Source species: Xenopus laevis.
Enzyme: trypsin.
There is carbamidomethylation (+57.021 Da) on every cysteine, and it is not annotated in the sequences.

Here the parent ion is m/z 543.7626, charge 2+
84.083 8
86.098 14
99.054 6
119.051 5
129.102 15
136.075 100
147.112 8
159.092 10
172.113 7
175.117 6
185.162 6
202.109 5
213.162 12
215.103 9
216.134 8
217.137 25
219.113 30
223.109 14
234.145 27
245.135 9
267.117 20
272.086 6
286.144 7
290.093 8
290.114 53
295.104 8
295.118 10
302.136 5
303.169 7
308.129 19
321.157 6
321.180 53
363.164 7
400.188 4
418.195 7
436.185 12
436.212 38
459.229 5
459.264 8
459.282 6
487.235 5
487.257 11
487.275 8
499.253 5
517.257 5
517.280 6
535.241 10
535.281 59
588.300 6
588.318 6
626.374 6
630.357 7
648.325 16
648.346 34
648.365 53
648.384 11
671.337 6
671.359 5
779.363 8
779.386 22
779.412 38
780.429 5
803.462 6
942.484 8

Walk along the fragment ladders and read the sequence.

Since the precursor at m/z 543.7626 has charge 2+, its neutral mass is 1085.511 Da.

Beginning at water plus a proton (19.018), read the y ions from the C-terminus:
y1 147.112: +128.094 = K
y2 234.145: +87.033 = S
y3 321.180: +87.035 = S
y4 436.212: +115.032 = D
y5 535.281: +99.069 = V
y6 648.365: +113.084 = L/I
y7 779.386: +131.021 = M
Whole peptide (MH+) minus the last y ion: 307.13 = an unresolved gap

Partial sequence: [gap 307.13]MLVDSSK. Leu and Ile weigh the same, so both are written L.

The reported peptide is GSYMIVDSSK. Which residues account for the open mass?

Gap 307.13 -> GSY (307.117)
Its calculated mass is 1085.506 Da, and the precursor gives 1085.511.

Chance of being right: 99%
Fragment matches:
y1 147.11
y2 234.15
y3 321.18
y4 436.21
y5 535.28
y6 648.37
y7 779.39
y8 942.48
b3 308.13
y1-H2O 129.10
y2-H2O 216.13
y3-H2O 303.17
y4-H2O 418.20
y5-H2O 517.26
y6-H2O 630.36
b3-H2O 290.11
precursor-NH3++ 535.24
int. IV 213.16
int. VD 215.10
int. MI-CO 217.14
int. MI 245.14
int. YM-CO 267.12
int. YM 295.12
int. VDS 302.14
int. MIVD 459.23
K-NH3 immonium 84.08
L/I immonium 86.10
Y immonium 136.08